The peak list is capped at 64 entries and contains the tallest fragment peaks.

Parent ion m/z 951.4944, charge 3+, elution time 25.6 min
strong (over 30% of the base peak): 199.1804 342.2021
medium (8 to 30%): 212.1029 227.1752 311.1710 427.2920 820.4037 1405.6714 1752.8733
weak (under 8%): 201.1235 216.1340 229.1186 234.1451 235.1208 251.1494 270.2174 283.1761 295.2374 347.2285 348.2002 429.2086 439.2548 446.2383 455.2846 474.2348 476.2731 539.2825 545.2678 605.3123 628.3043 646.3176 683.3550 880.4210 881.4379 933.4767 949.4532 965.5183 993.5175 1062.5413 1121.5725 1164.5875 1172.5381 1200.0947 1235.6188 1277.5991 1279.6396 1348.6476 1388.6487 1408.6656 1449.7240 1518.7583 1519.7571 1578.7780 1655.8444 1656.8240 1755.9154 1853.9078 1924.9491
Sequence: LLDLPNVYATPHIGANTLESQEEISK
Confidence in the match: high
PTMs: none | Precursor mass error: +0.4 ppm | Share of listed intensity explained: 88% | Backbone bonds with an ion: 18 of 25 | Measured neutral mass: 2851.461 Da | Order not fixed by the main ion series: P5-Y8, N16-T17, S20-Q21, S25-K26
Annotated peaks: y2 234.1451; y3 347.2285; y4 476.2731; y5 605.3123; y7 820.4037; y8 949.4532; y9 1062.5413; y11 1277.5991; y12 1348.6476; y13 1405.6714; y14 1518.7583; y15 1655.8444; y16 1752.8733; y17 1853.9078; y18 1924.9491; b2 227.1752; b3 342.2021; b4 455.2846; y2-H2O 216.1340; y13-NH3 1388.6487; a2 199.1804; a4 427.2920; IS internal 201.1235; PN internal 212.1029; LD internal 229.1186; PH internal 235.1208; HI internal 251.1494; PNV internal 311.1710; PHI internal 348.2002; LDLP internal 439.2548; PNVY internal 474.2348; PNVYA internal 545.2678; PNVYAT internal 646.3176; y14 isotope 1519.7571; y15 isotope 1656.8240

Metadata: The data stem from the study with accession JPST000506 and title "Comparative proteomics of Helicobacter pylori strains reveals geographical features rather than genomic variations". Experimental condition: organism: Helicobacter pylori. Digestion was done with trypsin.